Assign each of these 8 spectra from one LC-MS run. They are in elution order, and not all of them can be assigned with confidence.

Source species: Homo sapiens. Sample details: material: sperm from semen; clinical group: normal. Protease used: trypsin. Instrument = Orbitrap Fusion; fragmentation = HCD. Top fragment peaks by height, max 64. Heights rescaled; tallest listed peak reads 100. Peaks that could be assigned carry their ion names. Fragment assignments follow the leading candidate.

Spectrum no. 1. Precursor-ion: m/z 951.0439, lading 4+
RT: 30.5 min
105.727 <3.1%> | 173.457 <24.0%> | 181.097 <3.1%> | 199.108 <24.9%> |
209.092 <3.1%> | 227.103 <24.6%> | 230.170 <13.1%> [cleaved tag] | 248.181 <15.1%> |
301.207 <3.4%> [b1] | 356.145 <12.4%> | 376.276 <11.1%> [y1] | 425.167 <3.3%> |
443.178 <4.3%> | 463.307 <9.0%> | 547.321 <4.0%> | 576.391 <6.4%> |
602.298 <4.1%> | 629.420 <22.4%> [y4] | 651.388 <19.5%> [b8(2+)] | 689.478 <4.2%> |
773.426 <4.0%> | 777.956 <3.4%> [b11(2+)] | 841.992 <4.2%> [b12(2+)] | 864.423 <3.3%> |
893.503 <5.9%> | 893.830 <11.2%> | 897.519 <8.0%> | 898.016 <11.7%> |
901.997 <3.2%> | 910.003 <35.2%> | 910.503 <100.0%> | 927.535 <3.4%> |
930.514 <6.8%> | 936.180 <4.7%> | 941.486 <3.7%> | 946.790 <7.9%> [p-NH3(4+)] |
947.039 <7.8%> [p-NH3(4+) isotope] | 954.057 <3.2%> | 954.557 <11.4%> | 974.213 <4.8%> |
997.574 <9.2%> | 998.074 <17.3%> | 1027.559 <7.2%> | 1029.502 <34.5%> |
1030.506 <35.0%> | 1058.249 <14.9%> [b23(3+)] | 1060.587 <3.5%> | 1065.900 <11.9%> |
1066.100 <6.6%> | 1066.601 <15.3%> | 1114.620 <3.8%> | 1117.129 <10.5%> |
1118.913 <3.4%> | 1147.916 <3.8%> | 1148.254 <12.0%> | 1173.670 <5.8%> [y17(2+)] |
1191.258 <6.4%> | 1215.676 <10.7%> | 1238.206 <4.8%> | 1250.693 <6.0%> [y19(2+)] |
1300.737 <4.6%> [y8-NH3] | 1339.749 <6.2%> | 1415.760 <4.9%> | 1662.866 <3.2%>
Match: (tmt)-AVC(cam)VLK(tmt)GDGPVQGIINFEQK(tmt)ESN(deam)GPVK(tmt) (0.35) or (tmt)-AVC(cam)VLK(tmt)GDGPVQGIIN(deam)FEQK(tmt)ESNGPVK(tmt) (0.05)

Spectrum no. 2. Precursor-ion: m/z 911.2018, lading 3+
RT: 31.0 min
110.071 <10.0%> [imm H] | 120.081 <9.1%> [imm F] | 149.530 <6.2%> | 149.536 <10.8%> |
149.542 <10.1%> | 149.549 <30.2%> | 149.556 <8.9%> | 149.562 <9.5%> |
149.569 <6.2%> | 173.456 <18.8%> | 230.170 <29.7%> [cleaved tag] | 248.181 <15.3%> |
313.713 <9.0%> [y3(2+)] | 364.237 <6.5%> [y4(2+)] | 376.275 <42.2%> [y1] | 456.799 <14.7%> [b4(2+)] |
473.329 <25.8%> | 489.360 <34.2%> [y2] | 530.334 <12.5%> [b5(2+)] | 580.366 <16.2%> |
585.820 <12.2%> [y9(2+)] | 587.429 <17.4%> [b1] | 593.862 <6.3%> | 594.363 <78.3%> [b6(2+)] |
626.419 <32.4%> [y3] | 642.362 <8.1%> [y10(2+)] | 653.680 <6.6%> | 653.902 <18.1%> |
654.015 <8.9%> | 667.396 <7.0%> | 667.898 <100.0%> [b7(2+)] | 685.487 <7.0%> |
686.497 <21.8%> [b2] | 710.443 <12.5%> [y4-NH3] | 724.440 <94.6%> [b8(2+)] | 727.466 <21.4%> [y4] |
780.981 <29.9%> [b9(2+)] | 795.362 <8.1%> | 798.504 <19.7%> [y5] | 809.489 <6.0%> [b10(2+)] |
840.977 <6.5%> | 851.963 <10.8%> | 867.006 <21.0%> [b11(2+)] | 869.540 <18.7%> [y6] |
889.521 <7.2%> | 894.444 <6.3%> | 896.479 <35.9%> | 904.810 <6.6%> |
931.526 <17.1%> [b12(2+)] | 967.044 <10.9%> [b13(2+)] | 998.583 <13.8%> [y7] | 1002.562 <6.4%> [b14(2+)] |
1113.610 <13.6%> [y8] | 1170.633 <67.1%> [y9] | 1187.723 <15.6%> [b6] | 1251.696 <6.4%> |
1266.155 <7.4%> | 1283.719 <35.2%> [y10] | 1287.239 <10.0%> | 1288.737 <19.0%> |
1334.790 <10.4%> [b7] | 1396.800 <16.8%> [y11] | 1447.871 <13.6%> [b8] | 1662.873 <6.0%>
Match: (tmt)-K(tmt)VPEFQFLIGDEAATHLK(tmt) with an M+1 precursor (0.99)

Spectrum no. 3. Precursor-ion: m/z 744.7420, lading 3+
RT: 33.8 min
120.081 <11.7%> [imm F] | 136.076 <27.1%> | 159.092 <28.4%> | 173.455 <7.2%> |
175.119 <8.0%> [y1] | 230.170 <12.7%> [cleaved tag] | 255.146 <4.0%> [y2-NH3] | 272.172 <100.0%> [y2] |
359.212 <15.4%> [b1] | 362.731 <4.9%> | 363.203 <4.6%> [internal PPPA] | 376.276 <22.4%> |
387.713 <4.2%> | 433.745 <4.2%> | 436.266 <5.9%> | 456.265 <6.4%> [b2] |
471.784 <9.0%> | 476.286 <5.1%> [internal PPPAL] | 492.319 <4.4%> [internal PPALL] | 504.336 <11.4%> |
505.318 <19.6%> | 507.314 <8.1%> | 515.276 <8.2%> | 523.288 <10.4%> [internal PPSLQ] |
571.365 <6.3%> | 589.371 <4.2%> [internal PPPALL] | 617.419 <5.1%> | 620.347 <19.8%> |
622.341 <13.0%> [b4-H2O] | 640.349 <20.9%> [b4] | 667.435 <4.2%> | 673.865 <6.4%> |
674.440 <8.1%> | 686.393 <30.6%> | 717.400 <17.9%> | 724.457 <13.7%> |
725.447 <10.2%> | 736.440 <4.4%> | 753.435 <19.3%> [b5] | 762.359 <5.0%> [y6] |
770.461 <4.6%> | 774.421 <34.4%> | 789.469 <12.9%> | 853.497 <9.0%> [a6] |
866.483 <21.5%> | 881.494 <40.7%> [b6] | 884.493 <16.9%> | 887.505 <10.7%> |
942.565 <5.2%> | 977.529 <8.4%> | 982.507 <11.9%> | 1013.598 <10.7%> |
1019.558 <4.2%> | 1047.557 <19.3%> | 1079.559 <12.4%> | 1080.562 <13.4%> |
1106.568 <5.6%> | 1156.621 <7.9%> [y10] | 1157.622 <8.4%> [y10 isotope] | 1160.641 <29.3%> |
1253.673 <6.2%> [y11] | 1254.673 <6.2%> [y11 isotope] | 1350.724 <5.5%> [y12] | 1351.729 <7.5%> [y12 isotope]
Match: (tmt)-EPPSLQPPPALLFPMDPR with an M+1 precursor (0.99)

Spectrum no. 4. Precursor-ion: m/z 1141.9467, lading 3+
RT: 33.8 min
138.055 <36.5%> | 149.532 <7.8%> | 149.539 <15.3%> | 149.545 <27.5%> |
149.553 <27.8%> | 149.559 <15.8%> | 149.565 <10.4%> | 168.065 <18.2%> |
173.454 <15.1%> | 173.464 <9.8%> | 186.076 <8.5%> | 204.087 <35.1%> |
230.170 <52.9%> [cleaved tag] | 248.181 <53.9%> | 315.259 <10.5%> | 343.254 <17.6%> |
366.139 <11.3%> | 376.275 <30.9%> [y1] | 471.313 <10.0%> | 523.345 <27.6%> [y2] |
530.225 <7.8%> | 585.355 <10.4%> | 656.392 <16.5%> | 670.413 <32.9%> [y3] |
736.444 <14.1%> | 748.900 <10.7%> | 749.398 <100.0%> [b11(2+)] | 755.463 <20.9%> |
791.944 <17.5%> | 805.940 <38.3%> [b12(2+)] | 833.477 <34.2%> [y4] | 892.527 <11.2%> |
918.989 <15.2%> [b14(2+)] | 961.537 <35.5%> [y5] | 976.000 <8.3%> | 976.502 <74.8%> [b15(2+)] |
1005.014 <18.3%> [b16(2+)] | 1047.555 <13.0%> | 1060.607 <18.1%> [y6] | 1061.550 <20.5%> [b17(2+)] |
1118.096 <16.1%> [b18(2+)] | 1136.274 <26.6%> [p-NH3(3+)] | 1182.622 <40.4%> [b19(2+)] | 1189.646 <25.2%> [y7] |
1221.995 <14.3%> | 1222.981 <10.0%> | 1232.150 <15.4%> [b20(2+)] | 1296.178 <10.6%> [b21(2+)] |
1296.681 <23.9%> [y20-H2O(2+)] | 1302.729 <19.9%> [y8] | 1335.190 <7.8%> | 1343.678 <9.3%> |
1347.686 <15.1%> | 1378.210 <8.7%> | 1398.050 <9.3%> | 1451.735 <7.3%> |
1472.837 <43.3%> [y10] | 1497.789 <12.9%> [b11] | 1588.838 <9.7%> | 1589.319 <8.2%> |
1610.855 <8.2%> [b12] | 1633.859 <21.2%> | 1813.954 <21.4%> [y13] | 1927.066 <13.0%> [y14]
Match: TK(tmt)IQNAVHC(cam)TDLPEDGLLEVQYFFK(tmt) (0.90)

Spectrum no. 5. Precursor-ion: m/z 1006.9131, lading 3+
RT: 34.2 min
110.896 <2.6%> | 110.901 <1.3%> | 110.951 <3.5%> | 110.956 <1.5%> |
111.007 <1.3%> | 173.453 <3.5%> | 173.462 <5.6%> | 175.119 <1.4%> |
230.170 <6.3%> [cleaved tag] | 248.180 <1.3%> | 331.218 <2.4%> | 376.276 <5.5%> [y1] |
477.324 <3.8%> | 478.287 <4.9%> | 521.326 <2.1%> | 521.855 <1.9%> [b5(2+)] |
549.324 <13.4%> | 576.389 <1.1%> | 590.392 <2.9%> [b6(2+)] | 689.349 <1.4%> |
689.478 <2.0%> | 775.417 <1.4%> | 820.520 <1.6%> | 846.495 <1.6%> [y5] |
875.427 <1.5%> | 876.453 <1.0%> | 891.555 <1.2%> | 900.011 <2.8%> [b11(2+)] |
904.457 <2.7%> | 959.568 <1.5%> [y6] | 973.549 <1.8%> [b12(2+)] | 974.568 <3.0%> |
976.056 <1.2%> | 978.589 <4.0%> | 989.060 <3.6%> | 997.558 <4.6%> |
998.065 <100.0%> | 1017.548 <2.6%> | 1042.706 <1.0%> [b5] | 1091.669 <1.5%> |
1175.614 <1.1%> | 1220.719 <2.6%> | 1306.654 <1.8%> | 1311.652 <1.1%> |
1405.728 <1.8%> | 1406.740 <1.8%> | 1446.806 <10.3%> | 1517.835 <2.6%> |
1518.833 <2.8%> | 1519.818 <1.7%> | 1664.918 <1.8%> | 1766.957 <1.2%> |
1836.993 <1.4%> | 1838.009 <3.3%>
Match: (tmt)-K(tmt)TQLLHVFEEDFILNNLEK(tmt) with an M+1 precursor (0.90)

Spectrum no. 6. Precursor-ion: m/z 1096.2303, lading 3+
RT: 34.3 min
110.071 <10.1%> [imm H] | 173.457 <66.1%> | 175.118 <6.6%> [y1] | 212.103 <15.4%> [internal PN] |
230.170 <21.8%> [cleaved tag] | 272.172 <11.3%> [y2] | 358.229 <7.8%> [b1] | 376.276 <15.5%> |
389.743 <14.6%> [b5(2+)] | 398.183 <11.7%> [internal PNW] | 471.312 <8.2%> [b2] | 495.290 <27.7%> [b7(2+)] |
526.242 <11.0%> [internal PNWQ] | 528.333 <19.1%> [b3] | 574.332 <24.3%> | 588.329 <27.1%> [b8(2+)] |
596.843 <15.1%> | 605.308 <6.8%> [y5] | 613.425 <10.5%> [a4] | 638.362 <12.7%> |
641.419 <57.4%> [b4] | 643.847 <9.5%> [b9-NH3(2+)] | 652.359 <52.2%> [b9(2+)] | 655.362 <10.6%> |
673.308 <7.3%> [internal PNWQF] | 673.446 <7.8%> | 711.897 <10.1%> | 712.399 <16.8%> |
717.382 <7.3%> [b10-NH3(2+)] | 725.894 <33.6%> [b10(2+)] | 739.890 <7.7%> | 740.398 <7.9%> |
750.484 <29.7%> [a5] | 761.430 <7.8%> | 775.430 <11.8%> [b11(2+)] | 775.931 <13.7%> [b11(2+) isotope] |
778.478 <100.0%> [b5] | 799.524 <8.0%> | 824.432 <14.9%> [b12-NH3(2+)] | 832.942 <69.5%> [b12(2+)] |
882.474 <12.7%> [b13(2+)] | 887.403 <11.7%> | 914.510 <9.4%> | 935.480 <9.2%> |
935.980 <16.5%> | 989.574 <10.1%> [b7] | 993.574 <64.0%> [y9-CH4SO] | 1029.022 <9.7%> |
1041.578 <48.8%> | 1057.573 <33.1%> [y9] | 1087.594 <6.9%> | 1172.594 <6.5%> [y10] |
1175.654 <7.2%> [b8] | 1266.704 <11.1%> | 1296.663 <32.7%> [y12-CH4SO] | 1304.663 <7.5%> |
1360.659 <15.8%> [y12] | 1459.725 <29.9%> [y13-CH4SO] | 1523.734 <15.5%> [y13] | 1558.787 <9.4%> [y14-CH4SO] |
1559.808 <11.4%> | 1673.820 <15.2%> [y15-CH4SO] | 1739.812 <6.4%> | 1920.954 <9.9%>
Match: (tmt)-QLGLHPNWQFVDVYGMDPELLSM(ox)VPR (0.98)

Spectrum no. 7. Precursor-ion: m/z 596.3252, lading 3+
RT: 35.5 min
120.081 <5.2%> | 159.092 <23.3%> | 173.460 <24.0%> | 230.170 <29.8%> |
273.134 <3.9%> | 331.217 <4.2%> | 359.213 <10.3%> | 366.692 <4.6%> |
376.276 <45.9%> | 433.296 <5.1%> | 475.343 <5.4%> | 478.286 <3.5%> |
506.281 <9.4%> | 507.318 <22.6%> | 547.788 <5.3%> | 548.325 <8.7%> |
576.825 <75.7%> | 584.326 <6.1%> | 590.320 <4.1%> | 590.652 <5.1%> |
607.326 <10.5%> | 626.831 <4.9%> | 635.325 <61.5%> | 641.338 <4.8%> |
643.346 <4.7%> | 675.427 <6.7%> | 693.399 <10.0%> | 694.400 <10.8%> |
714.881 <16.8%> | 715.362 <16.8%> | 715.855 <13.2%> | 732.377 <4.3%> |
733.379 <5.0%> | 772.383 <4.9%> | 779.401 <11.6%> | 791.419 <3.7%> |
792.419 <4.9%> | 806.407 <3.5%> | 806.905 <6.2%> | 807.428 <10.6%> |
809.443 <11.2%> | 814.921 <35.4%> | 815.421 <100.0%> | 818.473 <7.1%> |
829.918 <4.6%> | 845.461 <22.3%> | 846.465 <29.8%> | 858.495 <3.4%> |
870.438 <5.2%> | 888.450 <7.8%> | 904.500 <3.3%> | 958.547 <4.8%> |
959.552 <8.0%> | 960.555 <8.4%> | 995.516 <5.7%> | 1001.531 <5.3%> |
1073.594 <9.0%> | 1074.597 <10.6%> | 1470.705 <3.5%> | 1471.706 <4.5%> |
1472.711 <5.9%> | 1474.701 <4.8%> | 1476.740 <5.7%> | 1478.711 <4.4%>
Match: no reliable match

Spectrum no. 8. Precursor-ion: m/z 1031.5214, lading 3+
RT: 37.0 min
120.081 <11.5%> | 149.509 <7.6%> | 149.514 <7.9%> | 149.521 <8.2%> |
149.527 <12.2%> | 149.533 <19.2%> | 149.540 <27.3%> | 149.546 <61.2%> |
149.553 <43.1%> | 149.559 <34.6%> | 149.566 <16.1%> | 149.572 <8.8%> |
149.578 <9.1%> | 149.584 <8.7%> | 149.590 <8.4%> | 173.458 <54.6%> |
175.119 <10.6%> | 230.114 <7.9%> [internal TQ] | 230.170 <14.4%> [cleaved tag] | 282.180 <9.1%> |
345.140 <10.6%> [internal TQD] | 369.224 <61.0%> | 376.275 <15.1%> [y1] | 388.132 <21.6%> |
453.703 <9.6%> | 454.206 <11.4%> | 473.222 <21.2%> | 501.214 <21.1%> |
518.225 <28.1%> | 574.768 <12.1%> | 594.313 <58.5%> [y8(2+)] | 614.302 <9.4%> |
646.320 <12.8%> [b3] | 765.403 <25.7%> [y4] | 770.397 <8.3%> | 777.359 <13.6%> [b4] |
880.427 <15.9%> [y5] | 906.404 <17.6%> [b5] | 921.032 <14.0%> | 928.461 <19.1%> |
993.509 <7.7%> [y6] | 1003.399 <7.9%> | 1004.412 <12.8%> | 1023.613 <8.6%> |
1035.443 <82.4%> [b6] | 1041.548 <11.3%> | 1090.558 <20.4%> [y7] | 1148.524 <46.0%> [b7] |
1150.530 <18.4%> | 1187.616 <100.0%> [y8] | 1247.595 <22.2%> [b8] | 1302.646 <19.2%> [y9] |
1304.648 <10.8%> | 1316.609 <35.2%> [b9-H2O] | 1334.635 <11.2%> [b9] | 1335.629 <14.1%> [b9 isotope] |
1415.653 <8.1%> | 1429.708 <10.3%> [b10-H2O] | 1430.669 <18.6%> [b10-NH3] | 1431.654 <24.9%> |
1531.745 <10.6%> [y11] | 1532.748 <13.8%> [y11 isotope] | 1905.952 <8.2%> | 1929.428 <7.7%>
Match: (tmt)-QQC(cam)MEELVSLITQDPPLDMEEK(tmt) with an M+1 precursor (0.99)